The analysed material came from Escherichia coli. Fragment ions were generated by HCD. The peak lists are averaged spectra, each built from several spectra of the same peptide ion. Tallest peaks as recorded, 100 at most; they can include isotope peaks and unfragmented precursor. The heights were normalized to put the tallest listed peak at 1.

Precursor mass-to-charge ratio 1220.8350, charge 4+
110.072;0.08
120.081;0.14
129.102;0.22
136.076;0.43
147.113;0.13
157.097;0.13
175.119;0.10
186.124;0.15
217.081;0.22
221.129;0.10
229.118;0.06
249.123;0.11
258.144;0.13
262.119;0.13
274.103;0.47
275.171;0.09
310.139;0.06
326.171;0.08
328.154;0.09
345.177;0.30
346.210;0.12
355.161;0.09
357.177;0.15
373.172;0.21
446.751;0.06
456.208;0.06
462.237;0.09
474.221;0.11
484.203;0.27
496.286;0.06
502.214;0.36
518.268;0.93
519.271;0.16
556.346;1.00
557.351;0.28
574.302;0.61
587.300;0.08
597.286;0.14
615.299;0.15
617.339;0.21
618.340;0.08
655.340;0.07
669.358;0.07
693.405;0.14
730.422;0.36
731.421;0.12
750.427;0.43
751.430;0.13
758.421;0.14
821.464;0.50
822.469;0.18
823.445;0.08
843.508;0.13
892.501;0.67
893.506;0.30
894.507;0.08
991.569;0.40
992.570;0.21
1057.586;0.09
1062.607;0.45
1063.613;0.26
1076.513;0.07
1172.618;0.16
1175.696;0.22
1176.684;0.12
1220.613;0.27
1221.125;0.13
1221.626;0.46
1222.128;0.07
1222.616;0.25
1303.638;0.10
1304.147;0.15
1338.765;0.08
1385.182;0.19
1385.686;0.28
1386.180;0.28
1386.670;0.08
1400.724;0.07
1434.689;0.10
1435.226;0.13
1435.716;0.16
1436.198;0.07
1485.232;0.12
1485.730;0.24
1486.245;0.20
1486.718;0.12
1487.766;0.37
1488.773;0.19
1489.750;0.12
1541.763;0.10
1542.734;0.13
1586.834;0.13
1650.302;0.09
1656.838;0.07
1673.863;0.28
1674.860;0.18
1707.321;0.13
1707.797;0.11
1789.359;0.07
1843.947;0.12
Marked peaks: y1 +K 147.113 | y2 +Q 275.171 | y3 +A 346.210 | y5 +PL 556.346 | y6 +H 693.405 | y7 +G 750.427 | y8 +A 821.464 | y9 +A 892.501 | y9²⁺ 446.751 | y10 +V 991.569 | y10²⁺ 496.286 | y11 +A 1062.607 | y12 +L 1175.696 | y13 +Y 1338.765 | y16 +GC(cam)T 1656.838 | y24²⁺ 1303.638 | y25²⁺ +Y 1385.182 | y27²⁺ +TV 1485.232 | y28²⁺ +L 1541.763 | b2 +SE 217.081 | b3 +G 274.103 | b4 +V 373.172 | b5 +E 502.214 | b6 +I 615.299 | b10 1076.513 | y1-H2O 129.102 | y2-NH3 258.144 | b4-H2O 355.161 | b5-H2O 484.203 | b6-H2O 597.286 | a4 345.177 | a5 474.221 | a6 587.300 | int. GV 157.097 | int. TF-CO 221.129 | int. VE 229.118 | int. TF 249.123 | int. FN 262.119 | int. TFNV 462.237 | immonium H 110.072 | immonium F 120.081 | immonium Y 136.076 | y5 M+1 557.351 | y7 M+1 751.430 | y8 M+1 822.469 | y9 M+1 893.506 | y9 M+2 894.507 | y10 M+1 992.570 | y11 M+1 1063.613 | y12 M+1 1176.684 | y24²⁺ M+1 1304.147 | y25²⁺ M+1 1385.686 | y25²⁺ M+2 1386.180 | y25²⁺ M+3 1386.670 | y27²⁺ M+1 1485.730 | y27²⁺ M+2 1486.245
Shortlist:
  SEGVEITFNVNDYDNTLTVYTTRPDTFMGC(cam)TYLAVAAGHPLAQK (confidence 99%)
Elemental formula: C215H327N55O71S2
Calculated monoisotopic mass: 4879.3109 Da
Explained intensity: 61%
Organism: Escherichia coli
Order not fixed by the main ion series: S1-E2, T7-V10, N11-T16, T18-V19, T21-M28, G29-T31, P40-L41